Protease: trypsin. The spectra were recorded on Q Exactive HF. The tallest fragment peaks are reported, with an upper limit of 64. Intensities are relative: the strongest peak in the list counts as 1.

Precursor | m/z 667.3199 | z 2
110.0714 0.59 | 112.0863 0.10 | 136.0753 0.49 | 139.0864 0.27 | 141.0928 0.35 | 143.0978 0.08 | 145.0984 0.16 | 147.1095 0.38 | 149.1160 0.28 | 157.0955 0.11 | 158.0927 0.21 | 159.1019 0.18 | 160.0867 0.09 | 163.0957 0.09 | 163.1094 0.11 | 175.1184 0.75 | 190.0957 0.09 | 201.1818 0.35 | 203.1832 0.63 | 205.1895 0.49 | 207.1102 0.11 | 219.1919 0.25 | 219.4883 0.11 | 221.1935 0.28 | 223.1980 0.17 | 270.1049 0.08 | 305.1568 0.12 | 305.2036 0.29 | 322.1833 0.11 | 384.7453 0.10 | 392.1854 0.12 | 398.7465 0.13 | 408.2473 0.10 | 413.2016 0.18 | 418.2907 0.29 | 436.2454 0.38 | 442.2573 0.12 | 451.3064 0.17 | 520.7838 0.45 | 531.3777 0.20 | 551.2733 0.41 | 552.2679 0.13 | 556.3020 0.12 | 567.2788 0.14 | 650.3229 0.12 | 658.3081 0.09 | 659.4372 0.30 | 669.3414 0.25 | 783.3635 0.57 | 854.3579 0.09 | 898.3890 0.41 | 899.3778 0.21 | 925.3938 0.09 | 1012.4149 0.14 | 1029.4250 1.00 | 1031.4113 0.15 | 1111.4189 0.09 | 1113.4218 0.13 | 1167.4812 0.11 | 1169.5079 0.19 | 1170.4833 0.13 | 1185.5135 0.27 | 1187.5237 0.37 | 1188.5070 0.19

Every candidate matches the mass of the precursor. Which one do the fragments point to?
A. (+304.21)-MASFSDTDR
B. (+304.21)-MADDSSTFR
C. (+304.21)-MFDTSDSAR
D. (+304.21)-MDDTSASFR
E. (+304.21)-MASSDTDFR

D
Count of matched b and y ions: 3 for A, 4 for B, 3 for C, 8 for D and 4 for E.

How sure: 0.95
Fragment assignments: {"y1": 175.1184, "y2": 322.1833, "y5": 567.2788, "y7": 783.3635, "y7 2+": 392.1854, "y8": 898.3890, "b1": 436.2454, "b2": 551.2733, "y1-NH3": 158.0927, "y2-NH3": 305.1568, "y6-H2O": 650.3229, "a1": 408.2473, "p-H2O 2+": 658.3081, "immonium R-NH3": 112.0863}